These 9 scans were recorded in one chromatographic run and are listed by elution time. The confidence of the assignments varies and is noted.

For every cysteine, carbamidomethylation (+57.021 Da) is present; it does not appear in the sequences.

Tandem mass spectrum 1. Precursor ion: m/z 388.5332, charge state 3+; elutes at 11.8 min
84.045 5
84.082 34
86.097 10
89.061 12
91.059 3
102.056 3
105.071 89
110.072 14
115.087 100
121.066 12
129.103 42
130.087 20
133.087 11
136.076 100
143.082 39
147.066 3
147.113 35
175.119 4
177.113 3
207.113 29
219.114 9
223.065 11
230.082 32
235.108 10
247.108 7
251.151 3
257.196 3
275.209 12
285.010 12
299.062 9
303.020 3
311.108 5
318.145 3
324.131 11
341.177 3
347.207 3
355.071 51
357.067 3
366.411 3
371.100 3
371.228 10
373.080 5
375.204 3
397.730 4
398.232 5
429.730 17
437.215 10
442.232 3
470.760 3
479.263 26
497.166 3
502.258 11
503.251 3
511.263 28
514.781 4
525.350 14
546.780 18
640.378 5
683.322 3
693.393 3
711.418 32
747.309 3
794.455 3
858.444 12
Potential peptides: {"AAYM[+15.9949]ADHLKK": "90%"}
Bonds covered: 8 of 9
Protein: POZ-, AT hook-, and zinc finger-containing protein 1 (PATZ1, Q9HBE1)
Residues: 479-488
Residues the ladder does not order: H7-L8
Assignments:
ion	m/z
immonium K-NH3	84.082
immonium L/I	86.097
immonium H	110.072
a2	115.087
y1-H2O	129.103
y1-NH3	130.087
immonium Y	136.076
b2	143.082
y1	147.113
int(AY-CO)	207.113
int(AY)	235.108
int(HL)	251.151
y2-H2O	257.196
y2	275.209
int(YM[+15.9949])	311.108
int(ADH)	324.131
y8+++	341.177
y6-H2O++	347.207
y7-CH4SO++	397.730
y7++	429.730
int(ADHL)	437.215
y8-CH4SO++	479.263
y8-H2O++	502.258
y8++	511.263
y9-CH4SO++	514.781
y4	525.350
y9++	546.780
y5	640.378
y6	711.418
y7-CH4SO	794.455
y7	858.444

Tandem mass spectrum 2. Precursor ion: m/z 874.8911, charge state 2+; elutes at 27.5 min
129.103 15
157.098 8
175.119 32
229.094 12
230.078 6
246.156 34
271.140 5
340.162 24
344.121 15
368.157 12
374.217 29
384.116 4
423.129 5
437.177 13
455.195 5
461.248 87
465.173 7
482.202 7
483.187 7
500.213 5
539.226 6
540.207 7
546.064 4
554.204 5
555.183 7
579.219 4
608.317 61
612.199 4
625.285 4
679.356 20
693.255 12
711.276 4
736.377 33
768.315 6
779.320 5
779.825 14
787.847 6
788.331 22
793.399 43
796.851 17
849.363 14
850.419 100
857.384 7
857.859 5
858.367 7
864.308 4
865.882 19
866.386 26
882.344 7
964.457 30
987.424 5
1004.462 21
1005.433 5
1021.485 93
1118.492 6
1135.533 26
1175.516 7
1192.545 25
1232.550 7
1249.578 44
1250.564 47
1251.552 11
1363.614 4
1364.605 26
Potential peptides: {"GVGGNN[+0.9840]GGNGNGGGAFSQAR": "80%", "GVGGN[+0.9840]NGGNGNGGGAFSQAR": "20%"}
The site of the modification is ambiguous.
Protein: Transcription factor Sp1 (SP1, P08047)
Residues: 20-39
Assignments (top candidate):
ion	m/z
a2	129.103
b2	157.098
y1	175.119
int(GGN)	229.094
int(NN[+0.9840])	230.078
y2	246.156
b4	271.140
int(GGNN[+0.9840])	344.121
b5-NH3	368.157
y3	374.217
y4	461.248
b6-H2O	482.202
b6-NH3	483.187
b6	500.213
b7-H2O	539.226
b7-NH3	540.207
y5	608.317
y14++	625.285
y6	679.356
b9-NH3	711.276
y7	736.377
y18-H2O++	787.847
y18-NH3++	788.331
y8	793.399
y18++	796.851
y9	850.419
prec-H2O++	865.882
prec-NH3++	866.386
b11-NH3	882.344
y10	964.457
y11-NH3	1004.462
y11	1021.485
y12-NH3	1118.492
y12	1135.533
y13-NH3	1175.516
y13	1192.545
y14-NH3	1232.550
y14	1249.578
y15	1364.605

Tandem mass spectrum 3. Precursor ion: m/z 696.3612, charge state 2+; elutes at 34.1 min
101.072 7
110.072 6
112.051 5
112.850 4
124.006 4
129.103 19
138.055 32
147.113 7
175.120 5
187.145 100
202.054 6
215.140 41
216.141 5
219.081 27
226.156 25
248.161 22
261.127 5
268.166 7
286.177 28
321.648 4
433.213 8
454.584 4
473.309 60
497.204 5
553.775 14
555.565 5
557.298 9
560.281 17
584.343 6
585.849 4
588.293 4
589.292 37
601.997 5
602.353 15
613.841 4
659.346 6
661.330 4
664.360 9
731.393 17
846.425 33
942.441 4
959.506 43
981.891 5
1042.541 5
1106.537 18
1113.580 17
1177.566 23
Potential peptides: {"TLAM[+15.9949]LDEEPKTK": "99%"}
Bonds covered: 9 of 11
Protein: Replication factor C subunit 1 (RFC1, P35251)
Residues: 228-239
Residues the ladder does not order: T1-L2, P9-K10
Assignments:
ion	m/z
y1-H2O	129.103
y1	147.113
a2	187.145
b2	215.140
b2 13C	216.141
int(AM[+15.9949])	219.081
int(PK)	226.156
y2	248.161
int(M[+15.9949]L)	261.127
b3-H2O	268.166
b3	286.177
b4	433.213
y4	473.309
y9++	553.775
y10-CH4SO++	557.298
y5-H2O	584.343
y10++	589.292
y5	602.353
b6	661.330
prec-CH4SO++	664.360
y6	731.393
y7	846.425
y8	959.506
y9-CH4SO	1042.541
y9	1106.537
y10-CH4SO	1113.580

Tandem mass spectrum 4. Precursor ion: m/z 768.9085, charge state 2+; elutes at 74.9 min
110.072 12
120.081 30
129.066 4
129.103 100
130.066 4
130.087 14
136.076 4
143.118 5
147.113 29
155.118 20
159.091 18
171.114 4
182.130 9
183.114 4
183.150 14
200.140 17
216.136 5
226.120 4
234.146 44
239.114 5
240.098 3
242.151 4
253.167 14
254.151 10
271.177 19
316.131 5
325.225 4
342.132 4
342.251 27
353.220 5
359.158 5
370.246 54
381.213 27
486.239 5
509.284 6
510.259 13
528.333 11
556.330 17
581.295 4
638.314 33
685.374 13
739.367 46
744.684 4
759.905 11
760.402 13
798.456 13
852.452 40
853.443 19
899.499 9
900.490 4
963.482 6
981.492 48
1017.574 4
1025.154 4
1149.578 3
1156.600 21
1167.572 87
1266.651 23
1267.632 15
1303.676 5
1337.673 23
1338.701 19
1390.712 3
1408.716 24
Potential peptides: {"KAAVWEITGAEFSK": "99%"}
Bonds covered: 13 of 13
Protein: DNA ligase 3 (LIG3, P49916)
Residues: 778-791
Residues the ladder does not order: none
Assignments:
ion	m/z
immonium F	120.081
int(GA)	129.066
y1-H2O	129.103
y1-NH3	130.087
int(AV-CO)	143.118
y1	147.113
immonium W	159.091
int(AV)	171.114
b2-H2O	182.130
b2-NH3	183.114
b2	200.140
y2-H2O	216.136
y2	234.146
int(AAV)	242.151
b3-H2O	253.167
b3-NH3	254.151
b3	271.177
int(WE)	316.131
a4	342.251
b4-NH3	353.220
int(TGAE)	359.158
b4	370.246
y3	381.213
int(AVWE)	486.239
y4	510.259
a5	528.333
b5	556.330
y5	581.295
y6	638.314
b6	685.374
y7	739.367
prec-H2O++	759.905
prec-NH3++	760.402
b7	798.456
y8	852.452
b8	899.499
y9-H2O	963.482
y9	981.492
y10-H2O	1149.578
b11	1156.600
y10	1167.572
y11	1266.651
b12	1303.676
y12	1337.673
b13	1390.712
y13	1408.716

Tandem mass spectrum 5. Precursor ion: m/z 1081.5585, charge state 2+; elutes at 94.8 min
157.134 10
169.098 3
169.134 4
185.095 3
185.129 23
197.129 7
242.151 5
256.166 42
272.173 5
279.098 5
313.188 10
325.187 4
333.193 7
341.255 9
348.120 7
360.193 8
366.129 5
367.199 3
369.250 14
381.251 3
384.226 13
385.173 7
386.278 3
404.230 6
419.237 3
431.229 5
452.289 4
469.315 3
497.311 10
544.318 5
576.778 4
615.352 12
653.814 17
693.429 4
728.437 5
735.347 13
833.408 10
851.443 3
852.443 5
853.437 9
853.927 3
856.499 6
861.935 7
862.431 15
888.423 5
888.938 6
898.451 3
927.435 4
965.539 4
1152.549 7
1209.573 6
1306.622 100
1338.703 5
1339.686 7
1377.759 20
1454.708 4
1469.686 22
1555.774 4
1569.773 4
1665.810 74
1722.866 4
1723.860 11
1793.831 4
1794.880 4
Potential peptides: {"ALALQPVYPGPGAGSSGGYFPR": "99%"}
Bonds covered: 11 of 21
Protein: Krueppel-like factor 1 (KLF1, Q13351)
Residues: 163-184
Residues the ladder does not order: A1-L2, P6-V7, P11-A13, G14-Y19, P21-R22
Assignments:
ion	m/z
a2	157.134
int(PV-CO)	169.134
b2	185.129
int(PV)	197.129
int(LQ)	242.151
b3	256.166
y2	272.173
int(ALQ)	313.188
int(QPV)	325.187
a4	341.255
int(PVY)	360.193
b4	369.250
y3	419.237
a5	469.315
b5	497.311
y12++	576.778
y14++	653.814
b7	693.429
y15++	735.347
y17++	833.408
b8	856.499
y9	927.435
y12	1152.549
y13	1209.573
y14	1306.622
y15	1469.686
y17	1665.810

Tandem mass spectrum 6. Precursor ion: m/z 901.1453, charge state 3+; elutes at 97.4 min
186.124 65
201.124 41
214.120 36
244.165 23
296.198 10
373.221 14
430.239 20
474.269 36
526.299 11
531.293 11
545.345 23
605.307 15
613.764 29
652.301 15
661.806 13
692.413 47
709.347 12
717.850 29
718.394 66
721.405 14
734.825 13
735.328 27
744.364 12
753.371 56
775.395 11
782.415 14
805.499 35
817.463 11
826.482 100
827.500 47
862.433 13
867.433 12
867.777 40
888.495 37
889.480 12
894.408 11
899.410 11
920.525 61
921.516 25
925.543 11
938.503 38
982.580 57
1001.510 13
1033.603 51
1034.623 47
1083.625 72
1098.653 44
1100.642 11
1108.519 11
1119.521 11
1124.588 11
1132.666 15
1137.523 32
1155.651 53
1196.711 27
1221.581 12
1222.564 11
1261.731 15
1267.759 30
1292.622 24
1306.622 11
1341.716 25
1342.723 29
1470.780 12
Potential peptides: {"NVLKEHADDDPSLAITGVPVVTWPK": "99%"}
Bonds covered: 12 of 24
Protein: Lysine-specific demethylase 2B (KDM2B, Q8NHM5)
Residues: 550-574
Residues the ladder does not order: N1-V2, L3-H6, A7-D10, P11-L13, P19-V21, P24-K25
Assignments:
ion	m/z
a2	186.124
b2	214.120
y2	244.165
int(VPV)	296.198
y3	430.239
y4	531.293
b12-H2O++	652.301
b13-NH3++	709.347
b13++	717.850
b6	721.405
b14-H2O++	744.364
b14++	753.371
y7	826.482
y17-NH3++	889.480
y8	925.543
y9	982.580
y10	1083.625
b10-H2O	1119.521
b10	1137.523
y11	1196.711
y12	1267.759

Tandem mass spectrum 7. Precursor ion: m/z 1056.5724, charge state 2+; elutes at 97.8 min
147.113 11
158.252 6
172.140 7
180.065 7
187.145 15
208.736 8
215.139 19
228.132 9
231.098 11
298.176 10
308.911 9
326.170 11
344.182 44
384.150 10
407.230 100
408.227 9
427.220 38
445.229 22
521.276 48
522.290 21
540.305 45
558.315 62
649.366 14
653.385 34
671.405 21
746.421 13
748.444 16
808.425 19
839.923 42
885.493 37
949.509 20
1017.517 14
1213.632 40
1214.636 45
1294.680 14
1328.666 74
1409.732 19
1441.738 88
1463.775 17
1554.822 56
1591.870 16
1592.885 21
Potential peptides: {"TLTELILDAQEHVKNPYK": "98%"}
Bonds covered: 12 of 17
Protein: Nucleolar transcription factor 1 (UBTF, P17480)
Residues: 84-101
Residues the ladder does not order: T1-L2, T3-E4, A9-E11, P16-Y17
Assignments:
ion	m/z
y1	147.113
a2	187.145
b2	215.139
int(TE)	231.098
b3-H2O	298.176
int(LTE-H2O)	326.170
int(LTE)	344.182
y3	407.230
b4-H2O	427.220
b4	445.229
y4	521.276
b5-H2O	540.305
b5	558.315
y5	649.366
b6-H2O	653.385
b6	671.405
y6	748.444
y7	885.493
y16++	949.509
y10	1213.632
y10 13C	1214.636
y11	1328.666
y12	1441.738
b13	1463.775
y13	1554.822
b14	1591.870
b14 13C	1592.885

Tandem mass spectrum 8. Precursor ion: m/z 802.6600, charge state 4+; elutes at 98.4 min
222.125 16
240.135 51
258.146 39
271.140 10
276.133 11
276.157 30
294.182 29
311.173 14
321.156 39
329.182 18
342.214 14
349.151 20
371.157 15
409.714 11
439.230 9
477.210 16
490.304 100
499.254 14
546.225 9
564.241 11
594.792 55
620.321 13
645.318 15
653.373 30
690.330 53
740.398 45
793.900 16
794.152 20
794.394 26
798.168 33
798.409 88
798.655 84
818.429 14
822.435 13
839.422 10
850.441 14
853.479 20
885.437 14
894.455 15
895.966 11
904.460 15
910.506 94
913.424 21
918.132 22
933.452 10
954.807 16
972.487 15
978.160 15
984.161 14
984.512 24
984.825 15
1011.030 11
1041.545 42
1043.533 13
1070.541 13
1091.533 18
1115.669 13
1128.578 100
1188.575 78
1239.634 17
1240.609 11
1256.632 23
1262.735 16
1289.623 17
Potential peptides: {"EKAQALEDLAGFKELFQTPGTDKPTTDEK": "90%"}
Bonds covered: 13 of 28
Protein: Proliferation marker protein Ki-67 (MKI67, P46013)
Residues: 2308-2336
Residues the ladder does not order: E1-K2, Q4-D8, L9-E14, G20-T21, P24-D27, E28-K29
Assignments:
ion	m/z
b2-H2O	240.135
b2	258.146
int(AQA)	271.140
int(AGF)	276.133
y2	276.157
b3-H2O	311.173
b3	329.182
int(PGTD)	371.157
y7++	409.714
b4-H2O	439.230
int(PGTDK)	499.254
y11++	594.792
y12++	645.318
y6	690.330
prec-NH3++++	798.409
prec-NH3++++ 13C	798.655
y7	818.429
b15++	822.435
y15++	839.422
b8	885.437
b16++	895.966
y8	933.452
b27+++	978.160
y27+++	984.161
y10	1091.533
y11	1188.575
b12-NH3	1256.632
y12	1289.623

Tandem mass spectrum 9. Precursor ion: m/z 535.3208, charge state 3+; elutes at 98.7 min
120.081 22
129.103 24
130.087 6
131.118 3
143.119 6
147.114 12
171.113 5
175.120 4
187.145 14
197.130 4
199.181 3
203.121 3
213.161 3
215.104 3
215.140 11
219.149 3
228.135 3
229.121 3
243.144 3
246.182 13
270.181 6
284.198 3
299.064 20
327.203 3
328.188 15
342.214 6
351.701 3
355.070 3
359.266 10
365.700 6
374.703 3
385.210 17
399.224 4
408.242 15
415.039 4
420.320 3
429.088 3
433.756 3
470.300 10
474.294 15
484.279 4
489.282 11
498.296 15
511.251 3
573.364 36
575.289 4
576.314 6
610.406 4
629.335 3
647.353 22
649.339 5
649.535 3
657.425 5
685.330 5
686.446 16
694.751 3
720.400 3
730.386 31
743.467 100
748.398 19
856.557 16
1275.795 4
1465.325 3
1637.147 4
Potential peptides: {"GGKVFSATLGLVDIVK": "99%"}
Bonds covered: 13 of 15
Protein: Poly [ADP-ribose] polymerase 1 (PARP1, P09874)
Residues: 549-564
Residues the ladder does not order: G1-K3
Assignments:
ion	m/z
immonium F	120.081
y1-H2O	129.103
y1-NH3	130.087
int(LG-CO)	143.119
y1	147.114
int(LG)	171.113
int(TL-CO)	187.145
int(TL-H2O)	197.130
int(LV)	213.161
int(VD)	215.104
int(TL)	215.140
int(DI)	229.121
b3	243.144
y2	246.182
int(GLV)	270.181
int(LGL)	284.198
int(LVD)	328.188
b4	342.214
y3	359.266
b8-H2O++	365.700
b8++	374.703
int(GLVD)	385.210
y9-H2O++	470.300
y4	474.294
b5	489.282
y5	573.364
b6	576.314
b7-H2O	629.335
b7	647.353
y6	686.446
b8-H2O	730.386
y7	743.467
b8	748.398
y8	856.557

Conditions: The specimen is from Homo sapiens. Conditions of this sample: treatment: SP1 motif DNA; method: label-free; reduction/alkylation: TCEP and MMTS. Proteins were proteolysed with trypsin. Precursor fragmentation: HCD.